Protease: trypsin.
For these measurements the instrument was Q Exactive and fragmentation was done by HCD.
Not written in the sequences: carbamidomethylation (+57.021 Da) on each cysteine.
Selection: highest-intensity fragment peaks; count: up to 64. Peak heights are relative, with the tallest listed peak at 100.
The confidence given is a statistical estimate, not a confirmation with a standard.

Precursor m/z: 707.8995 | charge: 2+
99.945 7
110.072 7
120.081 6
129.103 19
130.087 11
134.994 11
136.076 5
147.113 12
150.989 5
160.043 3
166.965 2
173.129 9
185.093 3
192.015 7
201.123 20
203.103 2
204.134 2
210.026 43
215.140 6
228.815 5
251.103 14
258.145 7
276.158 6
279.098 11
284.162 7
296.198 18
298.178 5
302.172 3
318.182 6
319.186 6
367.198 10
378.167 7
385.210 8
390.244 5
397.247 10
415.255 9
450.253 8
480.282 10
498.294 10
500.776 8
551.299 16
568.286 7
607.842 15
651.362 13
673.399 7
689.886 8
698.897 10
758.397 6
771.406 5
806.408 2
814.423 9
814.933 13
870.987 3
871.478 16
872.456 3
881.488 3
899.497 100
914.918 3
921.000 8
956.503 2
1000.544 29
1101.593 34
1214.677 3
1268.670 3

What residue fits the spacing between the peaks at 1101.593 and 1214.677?
Subtraction gives 113.084, which matches the residue mass of leucine or isoleucine (L/I) (113.084).

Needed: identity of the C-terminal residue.
Lysine, i.e. K.

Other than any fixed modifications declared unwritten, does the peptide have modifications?
Modifications to report: none.

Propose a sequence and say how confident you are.
LSITTPEQRIEK
Posterior probability: 99%

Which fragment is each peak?
129.103: y1-H2O | 130.087: y1-NH3 | 147.113: y1 | 173.129: a2 | 185.093: int. TT-H2O | 201.123: b2 | 203.103: int. TT | 215.140: int. IT | 258.145: y2-H2O | 276.158: y2 | 284.162: int. SIT-H2O | 296.198: b3-H2O | 302.172: int. SIT | 397.247: b4-H2O | 415.255: b4 | 450.253: y7++ | 498.294: b5-H2O | 500.776: y8++ | 551.299: y9++ | 607.842: y10++ | 651.362: y11++ | 673.399: y5 | 698.897: precursor-H2O++ | 881.488: y7-H2O | 899.497: y7 | 1000.544: y8 | 1101.593: y9 | 1214.677: y10

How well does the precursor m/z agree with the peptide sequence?
The calculated m/z equals 707.8986; accordingly, the error equals +1.2 ppm.

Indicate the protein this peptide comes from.
Coxsackievirus and adenovirus receptor homolog (Cxadr, P97792), residues 20 to 31.